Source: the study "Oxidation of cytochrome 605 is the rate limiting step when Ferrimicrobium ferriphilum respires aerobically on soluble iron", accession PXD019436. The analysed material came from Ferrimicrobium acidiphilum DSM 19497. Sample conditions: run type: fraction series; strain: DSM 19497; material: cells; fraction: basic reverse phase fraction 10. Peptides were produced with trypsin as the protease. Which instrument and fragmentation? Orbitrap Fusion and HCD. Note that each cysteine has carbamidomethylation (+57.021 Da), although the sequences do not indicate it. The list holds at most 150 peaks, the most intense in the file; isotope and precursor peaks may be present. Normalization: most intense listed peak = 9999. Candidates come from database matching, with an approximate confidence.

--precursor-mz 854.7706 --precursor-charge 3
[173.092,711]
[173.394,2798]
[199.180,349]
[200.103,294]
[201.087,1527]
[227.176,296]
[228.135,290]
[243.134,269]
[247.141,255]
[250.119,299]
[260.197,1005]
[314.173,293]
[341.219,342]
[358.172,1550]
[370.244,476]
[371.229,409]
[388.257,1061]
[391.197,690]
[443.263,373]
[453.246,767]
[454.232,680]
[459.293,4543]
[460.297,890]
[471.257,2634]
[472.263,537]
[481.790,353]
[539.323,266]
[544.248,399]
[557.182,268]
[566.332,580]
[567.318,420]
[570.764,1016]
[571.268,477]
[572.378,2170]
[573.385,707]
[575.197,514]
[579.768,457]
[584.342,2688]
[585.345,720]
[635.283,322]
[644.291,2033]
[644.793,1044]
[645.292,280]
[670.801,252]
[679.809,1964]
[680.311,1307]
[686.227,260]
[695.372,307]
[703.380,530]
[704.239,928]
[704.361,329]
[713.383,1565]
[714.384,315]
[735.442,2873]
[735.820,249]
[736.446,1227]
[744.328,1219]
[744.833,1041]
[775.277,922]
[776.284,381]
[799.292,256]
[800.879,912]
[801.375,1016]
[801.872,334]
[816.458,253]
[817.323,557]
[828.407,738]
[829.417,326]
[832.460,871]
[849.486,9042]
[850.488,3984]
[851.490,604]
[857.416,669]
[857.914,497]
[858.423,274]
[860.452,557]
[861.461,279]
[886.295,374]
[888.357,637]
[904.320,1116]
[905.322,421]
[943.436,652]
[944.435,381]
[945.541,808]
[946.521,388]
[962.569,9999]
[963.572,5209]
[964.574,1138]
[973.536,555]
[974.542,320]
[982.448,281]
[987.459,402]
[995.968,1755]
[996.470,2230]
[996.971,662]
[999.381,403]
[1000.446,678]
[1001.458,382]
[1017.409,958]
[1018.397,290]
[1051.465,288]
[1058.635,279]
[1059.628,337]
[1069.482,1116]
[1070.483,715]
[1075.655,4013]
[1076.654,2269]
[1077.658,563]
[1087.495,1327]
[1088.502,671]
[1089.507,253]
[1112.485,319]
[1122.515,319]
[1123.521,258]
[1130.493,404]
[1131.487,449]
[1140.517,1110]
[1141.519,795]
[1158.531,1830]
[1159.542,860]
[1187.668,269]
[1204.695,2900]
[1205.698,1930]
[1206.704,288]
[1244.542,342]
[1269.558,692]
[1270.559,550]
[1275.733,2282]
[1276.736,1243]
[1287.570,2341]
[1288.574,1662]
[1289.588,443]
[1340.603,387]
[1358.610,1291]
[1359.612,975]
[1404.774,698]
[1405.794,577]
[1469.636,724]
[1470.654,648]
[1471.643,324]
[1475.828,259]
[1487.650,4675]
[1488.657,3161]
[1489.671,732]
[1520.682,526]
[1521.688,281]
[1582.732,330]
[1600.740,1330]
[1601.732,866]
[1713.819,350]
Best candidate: TAGQIIEDDGSAEAEIINYLAQIK (99%)
Modifications: none | Chemical formula: C111H180N28O41 | Calculated mass: 2561.2861 Da | Precursor error: +1.5 ppm | Source protein: Electron transfer flavoprotein subunit beta (etfB2, A0A0D8FTU7) | Species: Ferrimicrobium acidiphilum | Observed mass: 2561.290 Da | Stretches of unproven order: T1-A2, G3-Q4, G10-S11, I23-K24
Labelled peaks: 173.092: b2, 199.180: internal-II-CO, 200.103: internal-AQ, 201.087: internal-AE, 227.176: internal-II, 228.135: internal-IN, 243.134: internal-IE, 260.197: y2, 314.173: internal-AEI, 341.219: internal-IIN, 358.172: b4, 370.244: y3-H2O, 371.229: y3-NH3, 388.257: y3, 391.197: internal-INY, 443.263: a5, 453.246: b5-H2O, 454.232: b5-NH3, 459.293: y4, 460.297: y4 iso1, 471.257: b5, 472.263: b5 iso1, 481.790: y8^2+, 566.332: b6-H2O, 567.318: b6-NH3, 572.378: y5, 573.385: y5 iso1, 584.342: b6, 585.345: b6 iso1, 695.372: b7-H2O, 713.383: b7, 714.384: b7 iso1, 735.442: y6, 736.446: y6 iso1, 828.407: b8, 829.417: b8 iso1, 832.460: y7-NH3, 849.486: y7, 850.488: y7 iso1, 851.490: y7 iso2, 943.436: b9, 944.435: b9 iso1, 945.541: y8-NH3, 962.569: y8, 963.572: y8 iso1, 964.574: y8 iso2, 982.448: b10-H2O, 1058.635: y9-NH3, 1069.482: b11-H2O, 1070.483: b11-H2O iso1, 1075.655: y9, 1076.654: y9 iso1, 1077.658: y9 iso2, 1087.495: b11, 1088.502: b11 iso1, 1089.507: b11 iso2, 1140.517: b12-H2O, 1141.519: b12-H2O iso1, 1158.531: b12, 1159.542: b12 iso1, 1187.668: y10-NH3, 1204.695: y10, 1205.698: y10 iso1, 1206.704: y10 iso2, 1269.558: b13-H2O, 1270.559: b13-H2O iso1, 1275.733: y11, 1276.736: y11 iso1, 1287.570: b13, 1288.574: b13 iso1, 1289.588: b13 iso2, 1340.603: b14-H2O, 1358.610: b14, 1359.612: b14 iso1, 1404.774: y12, 1469.636: b15-H2O, 1487.650: b15, 1488.657: b15 iso1, 1489.671: b15 iso2, 1582.732: b16-H2O, 1600.740: b16, 1601.732: b16 iso1, 1713.819: b17